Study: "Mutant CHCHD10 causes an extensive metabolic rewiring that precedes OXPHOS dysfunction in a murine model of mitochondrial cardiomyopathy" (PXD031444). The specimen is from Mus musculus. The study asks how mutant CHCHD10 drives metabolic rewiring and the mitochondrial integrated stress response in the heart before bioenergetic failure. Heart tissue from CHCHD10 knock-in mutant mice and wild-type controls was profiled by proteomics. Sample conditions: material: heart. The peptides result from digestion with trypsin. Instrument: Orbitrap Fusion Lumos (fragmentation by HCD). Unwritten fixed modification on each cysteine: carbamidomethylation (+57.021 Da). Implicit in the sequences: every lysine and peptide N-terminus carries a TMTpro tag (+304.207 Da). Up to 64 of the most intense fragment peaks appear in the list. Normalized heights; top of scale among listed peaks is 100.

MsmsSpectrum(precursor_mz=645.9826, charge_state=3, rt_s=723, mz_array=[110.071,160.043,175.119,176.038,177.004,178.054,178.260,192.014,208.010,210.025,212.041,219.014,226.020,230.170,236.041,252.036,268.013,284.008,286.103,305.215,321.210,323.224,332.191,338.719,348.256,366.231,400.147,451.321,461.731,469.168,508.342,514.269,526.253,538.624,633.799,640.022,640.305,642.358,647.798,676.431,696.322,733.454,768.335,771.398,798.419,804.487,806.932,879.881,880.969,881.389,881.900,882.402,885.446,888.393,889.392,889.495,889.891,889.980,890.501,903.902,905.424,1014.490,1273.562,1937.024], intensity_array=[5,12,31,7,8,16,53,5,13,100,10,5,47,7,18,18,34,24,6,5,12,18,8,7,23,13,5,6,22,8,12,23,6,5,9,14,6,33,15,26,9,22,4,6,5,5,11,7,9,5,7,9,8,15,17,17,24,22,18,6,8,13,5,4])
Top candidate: SRDSGDENEPIQER [99%]
Chemical formula: C71[13C]7H127N23[15N]2O32; Precursor mass error: +0.3 ppm; Intensity explained: 18%; Cleavages seen: 7 of 13
Peak assignments: 175.119 y1, 305.215 tag ion, 332.191 b3^2, 461.731 b6^2, 526.253 b7^2, 640.305 p-NH3^3, 642.358 y5, 647.798 b9^2, 696.322 b10^2, 771.398 y6, 885.446 y7, 905.424 b6-NH3, 1014.490 y8, 1273.562 y11